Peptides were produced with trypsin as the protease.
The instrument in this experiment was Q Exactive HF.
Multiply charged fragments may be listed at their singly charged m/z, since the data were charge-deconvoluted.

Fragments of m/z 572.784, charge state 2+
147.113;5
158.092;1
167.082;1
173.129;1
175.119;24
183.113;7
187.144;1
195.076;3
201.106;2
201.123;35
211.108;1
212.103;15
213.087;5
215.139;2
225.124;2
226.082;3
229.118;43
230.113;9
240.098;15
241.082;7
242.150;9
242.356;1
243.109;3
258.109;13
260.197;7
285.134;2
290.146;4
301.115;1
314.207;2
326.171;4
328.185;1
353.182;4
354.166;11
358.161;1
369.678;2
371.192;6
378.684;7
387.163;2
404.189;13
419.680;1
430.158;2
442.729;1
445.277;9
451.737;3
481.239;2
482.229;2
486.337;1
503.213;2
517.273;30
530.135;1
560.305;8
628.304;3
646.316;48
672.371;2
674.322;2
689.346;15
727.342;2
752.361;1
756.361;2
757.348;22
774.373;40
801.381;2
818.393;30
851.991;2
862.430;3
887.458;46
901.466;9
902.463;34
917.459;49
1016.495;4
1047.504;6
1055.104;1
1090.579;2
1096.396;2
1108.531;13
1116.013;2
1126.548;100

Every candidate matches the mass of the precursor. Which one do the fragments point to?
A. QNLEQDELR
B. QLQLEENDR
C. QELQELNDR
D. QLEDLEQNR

C

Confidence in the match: very high
Peak annotations:
- y1, 175.119
- y2, 290.146
- y3, 404.189
- y4, 517.273
- y5, 646.316
- y6, 774.373
- y7, 887.458
- y8, 1016.495
- b2, 258.109
- b3, 371.192
- y1-NH3, 158.092
- y3-NH3, 387.163
- y6-H2O, 756.361
- y6-NH3, 757.348
- y6-H2O++, 378.684
- b2-H2O, 240.098
- b2-NH3, 241.082
- b3-H2O, 353.182
- b3-NH3, 354.166
- b4-H2O, 481.239
- b4-NH3, 482.229
- a2, 230.113
- internal LQ, 242.150